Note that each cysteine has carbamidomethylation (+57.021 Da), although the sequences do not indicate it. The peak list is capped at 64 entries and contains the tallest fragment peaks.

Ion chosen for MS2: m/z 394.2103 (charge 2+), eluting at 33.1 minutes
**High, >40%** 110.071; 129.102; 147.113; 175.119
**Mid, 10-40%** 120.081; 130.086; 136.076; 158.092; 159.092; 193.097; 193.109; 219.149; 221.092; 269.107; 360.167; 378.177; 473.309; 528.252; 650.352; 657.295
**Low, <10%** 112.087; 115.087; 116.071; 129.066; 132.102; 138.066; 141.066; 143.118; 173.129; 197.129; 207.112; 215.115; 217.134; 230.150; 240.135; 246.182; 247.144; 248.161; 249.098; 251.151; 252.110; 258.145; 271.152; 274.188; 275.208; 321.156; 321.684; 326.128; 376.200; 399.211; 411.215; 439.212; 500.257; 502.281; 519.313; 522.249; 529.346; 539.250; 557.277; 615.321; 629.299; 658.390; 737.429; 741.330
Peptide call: HMGLTTK 0.99
Chemical formula: C33H58N10O10S
Share of listed intensity explained: 37%
Cleavages seen: 6 of 6
Measured neutral mass: 786.406 Da
Termini: one end was not made by the enzyme
Assigned peaks:
imm. H 110.071
y1-H2O 129.102
y1-NH3 130.086
y1 147.113
y2-H2O 230.150
y2 248.161
b2 269.107
b6++ 321.156
b3 326.128
a4 411.215
b4 439.212
y5-NH3 502.281
y5 519.313
b5-H2O 522.249
y6 650.352

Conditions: Digestion of the proteins employed trypsin. Instrument: Orbitrap Exploris 480, HCD.